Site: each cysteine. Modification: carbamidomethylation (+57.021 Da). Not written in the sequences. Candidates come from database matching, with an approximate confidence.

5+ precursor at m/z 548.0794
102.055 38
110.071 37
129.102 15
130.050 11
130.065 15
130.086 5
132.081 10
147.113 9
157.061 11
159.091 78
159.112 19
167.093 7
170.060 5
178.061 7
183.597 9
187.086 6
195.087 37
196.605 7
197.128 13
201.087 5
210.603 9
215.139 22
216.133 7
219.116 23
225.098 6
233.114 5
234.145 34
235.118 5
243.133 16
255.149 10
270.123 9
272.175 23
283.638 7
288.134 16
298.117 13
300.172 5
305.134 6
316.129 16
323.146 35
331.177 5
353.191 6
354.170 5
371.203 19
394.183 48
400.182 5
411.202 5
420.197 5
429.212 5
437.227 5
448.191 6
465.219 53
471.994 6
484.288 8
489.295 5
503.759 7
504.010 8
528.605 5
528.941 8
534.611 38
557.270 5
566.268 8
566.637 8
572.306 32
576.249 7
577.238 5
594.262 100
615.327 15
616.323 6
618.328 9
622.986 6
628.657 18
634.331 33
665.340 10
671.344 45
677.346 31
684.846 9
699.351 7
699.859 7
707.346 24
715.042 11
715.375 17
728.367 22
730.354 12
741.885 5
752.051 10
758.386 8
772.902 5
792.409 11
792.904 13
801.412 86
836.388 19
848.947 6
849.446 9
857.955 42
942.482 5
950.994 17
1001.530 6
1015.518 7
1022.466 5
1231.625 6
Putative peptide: GHQAAEIEWLGFRKPSQADMLHSK
Reliability: 99%
Calculated monoisotopic mass: 2735.3602 Da; Precursor error: +0.2 ppm; Intensity explained: 75%; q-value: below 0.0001; Residues the ladder does not order: G1-H2, F12-K14, P15-A18
Assignments:
  147.11 y1
  234.15 y2
  371.20 y3
  484.29 y4
  615.33 y5
  730.35 y6
  557.27 y10++
  772.90 y13++
  801.41 y14++
  534.61 y14+++
  857.96 y15++
  572.31 y15+++
  950.99 y16++
  634.33 y16+++
  1015.52 y17++
  677.35 y17+++
  715.04 y18+++
  195.09 b2
  323.15 b3
  394.18 b4
  465.22 b5
  233.11 b5++
  594.26 b6
  707.35 b7
  836.39 b8
  1022.47 b9
  129.10 y1-H2O
  130.09 y1-NH3
  216.13 y2-H2O
  353.19 y3-H2O
  792.41 y14-H2O++
  792.90 y14-NH3++
  848.95 y15-H2O++
  849.45 y15-NH3++
  942.48 y16-NH3++
  305.13 b3-H2O
  448.19 b5-NH3
  576.25 b6-H2O
  577.24 b6-NH3
  167.09 a2
  437.23 a5
  566.27 a6
  684.85 parent++++
  201.09 internal AE
  215.14 internal EI-CO
  225.10 internal HS
  243.13 internal EI
  272.18 internal WL-CO
  288.13 internal EW-CO
  298.12 internal EW-H2O
  300.17 internal WL
  316.13 internal EW
  400.18 internal QAAE
  411.20 internal IEW-H2O
  429.21 internal IEW
  489.30 internal GFRK
  102.06 imm(E)
  110.07 imm(H)
  159.09 imm(W)
  715.38 y18+++ iso1

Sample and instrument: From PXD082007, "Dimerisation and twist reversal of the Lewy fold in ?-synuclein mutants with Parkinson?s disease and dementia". The sample analysed here came from Homo sapiens. Protein cleavage by trypsin. These are HCD spectra.